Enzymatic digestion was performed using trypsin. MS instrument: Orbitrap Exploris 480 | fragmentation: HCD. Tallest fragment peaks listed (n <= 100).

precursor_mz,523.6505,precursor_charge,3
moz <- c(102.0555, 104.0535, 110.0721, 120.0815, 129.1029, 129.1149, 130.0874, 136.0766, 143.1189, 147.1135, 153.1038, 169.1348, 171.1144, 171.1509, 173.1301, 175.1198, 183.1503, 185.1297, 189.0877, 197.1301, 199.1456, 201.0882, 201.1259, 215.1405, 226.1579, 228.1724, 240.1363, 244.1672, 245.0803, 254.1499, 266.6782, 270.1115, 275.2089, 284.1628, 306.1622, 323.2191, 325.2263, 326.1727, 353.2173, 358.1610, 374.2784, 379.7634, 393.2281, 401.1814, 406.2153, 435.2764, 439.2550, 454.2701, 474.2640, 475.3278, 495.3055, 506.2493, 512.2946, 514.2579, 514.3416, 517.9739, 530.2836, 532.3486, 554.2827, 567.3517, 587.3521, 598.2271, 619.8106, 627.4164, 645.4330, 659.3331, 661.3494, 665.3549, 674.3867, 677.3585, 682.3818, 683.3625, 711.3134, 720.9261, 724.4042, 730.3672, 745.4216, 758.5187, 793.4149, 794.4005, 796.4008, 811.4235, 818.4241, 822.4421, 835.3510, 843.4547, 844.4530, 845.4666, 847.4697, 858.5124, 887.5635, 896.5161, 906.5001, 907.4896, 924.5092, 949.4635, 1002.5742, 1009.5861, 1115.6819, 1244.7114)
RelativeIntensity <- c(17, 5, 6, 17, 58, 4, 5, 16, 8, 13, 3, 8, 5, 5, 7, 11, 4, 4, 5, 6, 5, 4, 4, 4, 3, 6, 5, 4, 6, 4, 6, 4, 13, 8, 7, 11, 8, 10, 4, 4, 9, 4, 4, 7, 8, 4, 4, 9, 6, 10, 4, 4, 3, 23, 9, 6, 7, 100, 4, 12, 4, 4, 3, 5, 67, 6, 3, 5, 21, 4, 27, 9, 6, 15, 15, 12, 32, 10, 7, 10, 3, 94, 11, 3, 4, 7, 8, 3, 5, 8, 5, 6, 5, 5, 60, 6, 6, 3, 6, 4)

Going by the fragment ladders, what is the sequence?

The neutral mass of the precursor (m/z 523.6505, 3+) is 1567.930 Da.

Series: y; read from: C-terminus; start: water plus a proton (19.018):
y1 147.1135: +128.0957 = K
y2 275.2089: +128.0954 = K
y3 374.2784: +99.0695 = V
y4 475.3278: +101.0494 = T
y5 532.3486: +57.0208 = G
y6 645.4330: +113.0844 = L/I
y7 758.5187: +113.0857 = L/I
y8 887.5635: +129.0448 = E
y10 1115.6819: +228.1184 = a gap that fits D + L/I, or E + V (order open)
y11 1244.7114: +129.0295 = E
End of the y ladder to MH+: 324.23 = an unassigned stretch

b ladder, read from the N-terminal end, beginning with a proton (1.007):
b2 226.1579: +225.1506 = a gap that fits K + P (order open)
b3 325.2263: +99.0684 = V
b4 454.2701: +129.0438 = E
b5 567.3517: +113.0816 = L/I
b6 682.3818: +115.0301 = D
b7 811.4235: +129.0417 = E
b8 924.5092: +113.0857 = L/I

Sequence with mass gaps: [225.1506 Da]VELDELLGTVKK. L is written for L/I.

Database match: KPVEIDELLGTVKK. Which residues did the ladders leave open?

Gap 225.1506 -> KP (225.148)
The peptide's calculated mass is 1567.919 Da.

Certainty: confident
Fragment annotation: [(147.1135, "y1"), (275.2089, "y2"), (374.2784, "y3"), (475.3278, "y4"), (532.3486, "y5"), (266.6782, "y5++"), (645.4330, "y6"), (323.2191, "y6++"), (758.5187, "y7"), (379.7634, "y7++"), (887.5635, "y8"), (1115.6819, "y10"), (1244.7114, "y11"), (720.9261, "y13++"), (226.1579, "b2"), (325.2263, "b3"), (454.2701, "b4"), (567.3517, "b5"), (682.3818, "b6"), (811.4235, "b7"), (406.2153, "b7++"), (924.5092, "b8"), (129.1029, "y1-H2O"), (130.0874, "y1-NH3"), (514.3416, "y5-H2O"), (627.4164, "y6-H2O"), (435.2764, "y8-H2O++"), (665.3549, "b6-NH3"), (793.4149, "b7-H2O"), (794.4005, "b7-NH3"), (906.5001, "b8-H2O"), (907.4896, "b8-NH3"), (896.5161, "a8"), (517.9739, "parent-NH3+++"), (143.1189, "internal LG-CO"), (169.1348, "internal PV-CO"), (171.1144, "internal LG"), (173.1301, "internal TV-CO"), (197.1301, "internal PV"), (201.1259, "internal TV"), (228.1724, "internal VK"), (245.0803, "internal DE"), (326.1727, "internal PVE"), (358.1610, "internal EID"), (439.2550, "internal PVEI"), (554.2827, "internal PVEID"), (102.0555, "imm. E")]
Another precursor seems to contribute: STIASLDALR/2 at m/z 523.80, with y1 175.1198, b2 189.0877, y5 587.3521, y6 674.3867, y7 745.4216, y8 858.5124